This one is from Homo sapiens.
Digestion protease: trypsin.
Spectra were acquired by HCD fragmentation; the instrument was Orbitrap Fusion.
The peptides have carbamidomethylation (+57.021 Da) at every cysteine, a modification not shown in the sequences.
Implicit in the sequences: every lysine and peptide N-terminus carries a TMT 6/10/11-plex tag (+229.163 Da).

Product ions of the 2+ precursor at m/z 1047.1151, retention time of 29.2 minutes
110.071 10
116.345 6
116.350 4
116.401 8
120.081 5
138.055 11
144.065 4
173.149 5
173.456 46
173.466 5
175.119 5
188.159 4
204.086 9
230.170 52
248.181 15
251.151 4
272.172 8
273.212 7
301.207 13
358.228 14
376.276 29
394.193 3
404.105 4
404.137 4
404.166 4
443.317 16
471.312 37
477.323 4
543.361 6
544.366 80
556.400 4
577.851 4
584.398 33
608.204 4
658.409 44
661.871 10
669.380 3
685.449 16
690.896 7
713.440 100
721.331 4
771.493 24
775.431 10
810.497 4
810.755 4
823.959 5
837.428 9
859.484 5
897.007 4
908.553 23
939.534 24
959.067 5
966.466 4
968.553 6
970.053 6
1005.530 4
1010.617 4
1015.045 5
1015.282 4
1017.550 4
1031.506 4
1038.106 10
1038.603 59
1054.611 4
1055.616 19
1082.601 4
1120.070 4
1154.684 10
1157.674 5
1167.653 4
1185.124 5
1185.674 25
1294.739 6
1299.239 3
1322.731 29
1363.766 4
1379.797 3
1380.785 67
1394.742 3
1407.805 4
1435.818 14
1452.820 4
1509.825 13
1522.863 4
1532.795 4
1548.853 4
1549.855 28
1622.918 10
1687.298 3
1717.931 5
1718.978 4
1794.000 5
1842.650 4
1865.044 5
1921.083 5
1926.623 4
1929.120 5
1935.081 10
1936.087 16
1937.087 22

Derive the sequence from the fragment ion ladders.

The precursor m/z of 1047.1151 at charge 2+ translates to a neutral mass of 2092.216 Da.

y ions: C-terminus first, starting mass water plus a proton (19.018):
y1 376.276: +357.258 = K(+229.16)
y3 544.366: +168.090 = a gap consistent with A + P
y4 658.409: +114.043 = N
y5 771.493: +113.084 = L/I
y6 908.553: +137.060 = H
y7 1055.616: +147.063 = F
y8 1154.684: +99.068 = V
y10 1380.785: +226.101 = a gap consistent with E + P
y11 1509.825: +129.040 = E
y12 1622.918: +113.093 = L/I
The whole peptide (MH+) lies 470.30 above the last y ion, matching a gap consistent with L/I + Q, after taking off the terminal +229.16

b series (read from the N-terminus; start 1.007, a proton):
b1 301.207: +300.200 = A with the terminal +229.16
b2 358.228: +57.021 = G
b3 471.312: +113.084 = L/I
b4 584.398: +113.086 = L/I
b5 713.440: +129.042 = E
b6 810.497: +97.057 = P
b7 939.534: +129.037 = E
b8 1038.603: +99.069 = V
b9 1185.674: +147.071 = F
b10 1322.731: +137.057 = H
b11 1435.818: +113.087 = L/I
b12 1549.855: +114.037 = N
Step from the final b ion to the whole peptide (MH+ - H2O): 525.36 = a gap, left open

Putting the steps together: AGLLEPEVFHLN<168.090>K. This is not a full sequence. Mass does not tell L from I, so L stands for either.

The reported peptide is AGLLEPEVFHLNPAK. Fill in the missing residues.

The gap of 168.090 is PA, calculated 168.090.
Peptide mass: 2092.209 Da (calculated).

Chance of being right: 99%
Explained peaks:
376.276	y1
544.366	y3
658.409	y4
771.493	y5
908.553	y6
1055.616	y7
1154.684	y8
577.851	y8++
1380.785	y10
690.896	y10++
1509.825	y11
1622.918	y12
897.007	y14++
301.207	b1
358.228	b2
471.312	b3
584.398	b4
713.440	b5
810.497	b6
939.534	b7
1038.603	b8
1185.674	b9
1322.731	b10
661.871	b10++
1435.818	b11
1549.855	b12
775.431	b12++
823.959	b13++
859.484	b14++
1363.766	y10-NH3
1718.978	y13-NH3
1167.653	b9-H2O
273.212	a1
443.317	a3
556.400	a4
685.449	a5
1157.674	a9
1294.739	a10
1038.106	precursor-H2O++
251.151	HL internal
110.071	imm. H
120.081	imm. F
230.170	tag ion